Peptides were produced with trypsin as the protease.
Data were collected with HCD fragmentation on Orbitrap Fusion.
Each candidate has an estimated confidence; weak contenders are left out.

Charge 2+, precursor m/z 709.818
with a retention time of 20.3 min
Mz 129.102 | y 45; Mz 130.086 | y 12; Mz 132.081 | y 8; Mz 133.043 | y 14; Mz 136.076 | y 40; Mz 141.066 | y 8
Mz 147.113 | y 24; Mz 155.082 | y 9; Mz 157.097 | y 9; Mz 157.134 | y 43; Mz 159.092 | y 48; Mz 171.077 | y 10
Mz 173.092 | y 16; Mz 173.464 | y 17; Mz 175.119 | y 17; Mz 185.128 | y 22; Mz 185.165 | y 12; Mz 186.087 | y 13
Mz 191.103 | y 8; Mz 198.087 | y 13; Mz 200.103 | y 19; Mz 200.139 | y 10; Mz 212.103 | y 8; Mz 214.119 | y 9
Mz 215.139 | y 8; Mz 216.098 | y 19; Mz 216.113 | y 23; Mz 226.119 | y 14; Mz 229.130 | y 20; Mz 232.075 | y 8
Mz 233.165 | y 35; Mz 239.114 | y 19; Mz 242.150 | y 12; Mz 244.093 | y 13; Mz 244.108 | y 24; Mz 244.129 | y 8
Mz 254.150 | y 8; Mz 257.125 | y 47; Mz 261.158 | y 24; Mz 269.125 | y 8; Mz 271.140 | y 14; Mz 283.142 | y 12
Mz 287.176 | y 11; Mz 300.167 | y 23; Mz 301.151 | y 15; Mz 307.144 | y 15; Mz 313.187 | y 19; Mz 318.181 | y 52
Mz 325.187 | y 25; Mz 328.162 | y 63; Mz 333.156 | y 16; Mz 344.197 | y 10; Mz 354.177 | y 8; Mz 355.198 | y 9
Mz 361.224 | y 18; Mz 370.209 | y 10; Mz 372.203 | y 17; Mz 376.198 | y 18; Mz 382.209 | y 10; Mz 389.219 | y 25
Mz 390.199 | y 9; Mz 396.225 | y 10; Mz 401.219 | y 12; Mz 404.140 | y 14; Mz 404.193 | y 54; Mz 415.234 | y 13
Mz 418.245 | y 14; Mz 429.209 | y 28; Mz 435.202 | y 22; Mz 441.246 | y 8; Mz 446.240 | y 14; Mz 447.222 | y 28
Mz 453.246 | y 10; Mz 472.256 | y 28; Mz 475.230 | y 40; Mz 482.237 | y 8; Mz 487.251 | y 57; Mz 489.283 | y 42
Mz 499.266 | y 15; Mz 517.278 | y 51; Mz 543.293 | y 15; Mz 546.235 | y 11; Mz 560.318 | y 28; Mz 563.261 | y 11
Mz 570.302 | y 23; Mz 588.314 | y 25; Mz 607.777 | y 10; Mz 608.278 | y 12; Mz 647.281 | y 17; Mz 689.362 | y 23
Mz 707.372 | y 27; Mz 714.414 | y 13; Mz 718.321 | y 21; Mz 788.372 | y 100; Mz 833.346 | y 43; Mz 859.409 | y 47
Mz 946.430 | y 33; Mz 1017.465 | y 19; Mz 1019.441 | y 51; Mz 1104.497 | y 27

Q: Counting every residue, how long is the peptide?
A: 13 residues.

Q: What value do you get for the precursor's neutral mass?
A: The neutral mass is 1417.621 Da, from (m/z − 1.00728) × 2.

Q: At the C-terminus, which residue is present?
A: K, lysine.

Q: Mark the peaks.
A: 147.113 = y1 +K, 307.144 = y2 +C(+57.02), 435.202 = y4 +GA, 563.261 = y5 +Q, 788.372 = y7 +PQ, 859.409 = y8 +A, 1019.441 = y9 +C(+57.02), 157.097 = b2 +GV, 214.119 = b3 +G, 130.086 = y1-NH3, 546.235 = y5-NH3, 129.102 = a2, 133.043 = C(cam) immonium, 159.092 = W immonium

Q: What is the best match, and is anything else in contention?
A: GVGWC(+57.02)APQQGAC(+57.02)K
Confidence in the match: 0.99